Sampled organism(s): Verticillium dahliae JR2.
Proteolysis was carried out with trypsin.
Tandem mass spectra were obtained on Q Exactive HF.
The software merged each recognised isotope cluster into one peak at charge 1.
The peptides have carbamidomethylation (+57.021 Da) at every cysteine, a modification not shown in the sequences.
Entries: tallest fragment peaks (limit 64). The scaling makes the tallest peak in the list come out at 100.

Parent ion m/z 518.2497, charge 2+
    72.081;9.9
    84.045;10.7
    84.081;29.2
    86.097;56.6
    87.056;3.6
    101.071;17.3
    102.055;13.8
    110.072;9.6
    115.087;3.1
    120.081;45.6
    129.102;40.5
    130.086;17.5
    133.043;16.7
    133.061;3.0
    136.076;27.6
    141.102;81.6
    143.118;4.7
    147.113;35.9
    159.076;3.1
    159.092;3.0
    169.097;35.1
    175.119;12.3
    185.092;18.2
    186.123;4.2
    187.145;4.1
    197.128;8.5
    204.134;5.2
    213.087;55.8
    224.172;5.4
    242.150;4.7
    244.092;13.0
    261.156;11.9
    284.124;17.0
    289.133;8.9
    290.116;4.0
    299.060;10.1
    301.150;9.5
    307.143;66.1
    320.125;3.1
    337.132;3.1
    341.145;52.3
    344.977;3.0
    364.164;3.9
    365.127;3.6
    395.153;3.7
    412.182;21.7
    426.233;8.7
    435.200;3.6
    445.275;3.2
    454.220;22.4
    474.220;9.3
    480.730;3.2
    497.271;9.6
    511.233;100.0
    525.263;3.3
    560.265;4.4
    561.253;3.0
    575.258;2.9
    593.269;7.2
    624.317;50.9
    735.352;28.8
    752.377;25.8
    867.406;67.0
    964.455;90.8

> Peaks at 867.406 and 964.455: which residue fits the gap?
Observed 97.049, residue mass 97.053, matched to proline (P).

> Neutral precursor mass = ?
Multiplying (m/z − 1.00728) by 2 gives a neutral mass of 1034.485 Da.

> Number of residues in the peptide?
Peptide length = 9 residues.

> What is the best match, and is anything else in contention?
APDQIGFCK (near certain, 99%)

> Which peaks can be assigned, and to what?
84.045 imm. Q-NH3, 84.081 imm. K-NH3, 86.097 imm. L/I, 101.071 imm. Q, 120.081 imm. F, 129.102 y1-H2O+, 130.086 y1-NH3+, 133.043 imm. C(cam), 141.102 a2+, 147.113 y1+, 169.097 b2+, 185.092 int PD-CO, 213.087 int PD, 242.150 int QI, 244.092 int DQ, 284.124 b3+, 289.133 y2-H2O+, 290.116 y2-NH3+, 307.143 y2+, 341.145 int PDQ, 365.127 int GFC, 395.153 b4-NH3+, 412.182 b4+, 474.220 y8-NH3++, 497.271 a5+, 511.233 y4+, 525.263 b5+, 624.317 y5+, 735.352 y6-NH3+, 752.377 y6+, 867.406 y7+, 964.455 y8+

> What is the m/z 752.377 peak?
The peak at m/z 752.377 belongs to y6+, i.e. the last 6 residues (QIGFCK), charge 1+.

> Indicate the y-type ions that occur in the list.
y1, y2, y4, y5, y6, y7 and y8.

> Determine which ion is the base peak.
The peak at m/z 511.233 belongs to y4+, i.e. the last 4 residues (GFCK), charge 1+.

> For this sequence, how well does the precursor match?
Using the theoretical m/z of 518.2500, one obtains an error of -0.6 ppm.